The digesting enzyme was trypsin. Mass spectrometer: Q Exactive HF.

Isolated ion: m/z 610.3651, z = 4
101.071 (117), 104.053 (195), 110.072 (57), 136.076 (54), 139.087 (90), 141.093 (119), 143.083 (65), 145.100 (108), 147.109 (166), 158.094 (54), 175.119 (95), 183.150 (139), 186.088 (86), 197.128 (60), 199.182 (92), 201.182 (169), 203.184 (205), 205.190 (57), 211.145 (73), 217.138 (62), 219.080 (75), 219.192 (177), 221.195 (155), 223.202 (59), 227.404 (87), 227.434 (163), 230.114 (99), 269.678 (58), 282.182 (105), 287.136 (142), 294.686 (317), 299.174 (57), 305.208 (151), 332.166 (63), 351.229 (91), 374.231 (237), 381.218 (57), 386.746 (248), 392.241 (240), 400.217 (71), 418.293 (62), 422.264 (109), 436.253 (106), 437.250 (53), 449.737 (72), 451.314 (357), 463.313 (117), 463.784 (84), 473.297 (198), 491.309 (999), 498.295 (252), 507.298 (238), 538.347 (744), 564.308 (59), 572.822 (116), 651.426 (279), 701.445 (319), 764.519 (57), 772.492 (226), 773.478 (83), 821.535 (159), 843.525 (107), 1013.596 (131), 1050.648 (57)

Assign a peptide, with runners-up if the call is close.
#1 (itraq8)-SVPLAATSMLITQGLISK(itraq8) (confidence 0.99)

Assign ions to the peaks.
y1	451.314
y2	538.347
y2²⁺	269.678
y3	651.426
y4	764.519
y5	821.535
y7	1050.648
b1	392.241
b2	491.309
b4	701.445
b5	772.492
b6	843.525
b2-H2O	473.297
b8-H2O	1013.596
a2	463.313
internal-AA	143.083
internal-QG	186.088
internal-VP	197.128
internal-SM	219.080
internal-TQ	230.114
internal-PLA	282.182
internal-ITQG	400.217
imm. Q	101.071
imm. M	104.053
whole tag	305.208

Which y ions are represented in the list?
y1, y2, y3, y4, y5 and y7.

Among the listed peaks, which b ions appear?
b1, b2, b4, b5 and b6.

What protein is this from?
OCIA domain-containing protein 1 (OCIAD1, A0A452FY19), residues 47 to 64.

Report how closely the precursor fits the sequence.
We calculate m/z 610.3683, so the error is -5.2 ppm.